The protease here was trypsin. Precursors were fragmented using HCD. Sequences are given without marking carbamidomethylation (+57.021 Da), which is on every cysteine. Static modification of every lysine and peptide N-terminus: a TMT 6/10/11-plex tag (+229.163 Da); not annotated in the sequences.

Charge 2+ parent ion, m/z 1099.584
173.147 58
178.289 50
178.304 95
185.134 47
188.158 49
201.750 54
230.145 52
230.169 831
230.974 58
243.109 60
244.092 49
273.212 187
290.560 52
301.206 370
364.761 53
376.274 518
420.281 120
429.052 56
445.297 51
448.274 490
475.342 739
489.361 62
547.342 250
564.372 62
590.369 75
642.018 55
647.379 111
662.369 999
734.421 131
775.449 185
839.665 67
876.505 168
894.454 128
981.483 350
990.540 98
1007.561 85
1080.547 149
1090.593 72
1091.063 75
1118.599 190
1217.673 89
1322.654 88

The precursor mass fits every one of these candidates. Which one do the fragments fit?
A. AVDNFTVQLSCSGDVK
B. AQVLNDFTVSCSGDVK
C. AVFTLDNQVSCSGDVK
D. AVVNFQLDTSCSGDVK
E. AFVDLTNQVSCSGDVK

Answer E: AFVDLTNQVSCSGDVK.

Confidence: 0.99
Peak assignments: 376.274 (y1 +K) | 475.342 (y2 +V) | 590.369 (y3 +D) | 734.421 (y5 +SG) | 894.454 (y6 +C) | 981.483 (y7 +S) | 1080.547 (y8 +V) | 1322.654 (y10 +NQ) | 301.206 (b1 +A) | 448.274 (b2 +F) | 547.342 (b3 +V) | 662.369 (b4 +D) | 775.449 (b5 +L) | 876.505 (b6 +T) | 990.540 (b7 +N) | 1118.599 (b8 +Q) | 1217.673 (b9 +V) | 273.212 (a1) | 420.281 (a2) | 1091.063 (p-NH3(2+)) | 243.109 (NQ internal) | 230.169 (whole tag)